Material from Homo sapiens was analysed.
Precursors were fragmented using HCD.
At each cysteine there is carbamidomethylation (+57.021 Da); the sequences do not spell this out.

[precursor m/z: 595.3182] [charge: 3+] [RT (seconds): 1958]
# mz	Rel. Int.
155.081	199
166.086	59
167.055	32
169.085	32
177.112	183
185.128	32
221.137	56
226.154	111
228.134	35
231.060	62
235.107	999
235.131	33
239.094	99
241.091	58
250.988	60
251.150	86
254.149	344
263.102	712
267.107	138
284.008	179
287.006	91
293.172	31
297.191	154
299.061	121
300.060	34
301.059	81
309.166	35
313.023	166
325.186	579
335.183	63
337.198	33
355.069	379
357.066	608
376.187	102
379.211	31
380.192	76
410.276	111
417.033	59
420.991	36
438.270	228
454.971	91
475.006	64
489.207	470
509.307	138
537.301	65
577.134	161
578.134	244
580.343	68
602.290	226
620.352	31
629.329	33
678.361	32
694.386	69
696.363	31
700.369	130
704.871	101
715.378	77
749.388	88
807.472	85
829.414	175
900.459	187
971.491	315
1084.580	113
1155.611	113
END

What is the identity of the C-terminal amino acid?
Residue: phenylalanine (F).

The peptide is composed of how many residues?
The peptide is 17 residues long.

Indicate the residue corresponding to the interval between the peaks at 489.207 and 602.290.
Difference 113.083, in line with leucine or isoleucine (L/I) (residue mass 113.084).

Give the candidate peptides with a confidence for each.
DFIPGVAIAANIIHEGF (high)

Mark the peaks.
- y1, 166.086
- internal-GVA, 228.134
- a2, 235.107
- internal-PGV, 254.149
- b2, 263.102
- internal-PGVA, 325.186
- b3, 376.187
- internal-IHE, 380.192
- internal-PGVAI, 438.270
- y4, 489.207
- internal-PGVAIA, 509.307
- y5, 602.290
- b6, 629.329
- y14-NH3++, 696.363
- b7, 700.369
- y14++, 704.871
- y6, 715.378
- y7, 829.414
- y8, 900.459
- y9, 971.491
- y10, 1084.580
- y11, 1155.611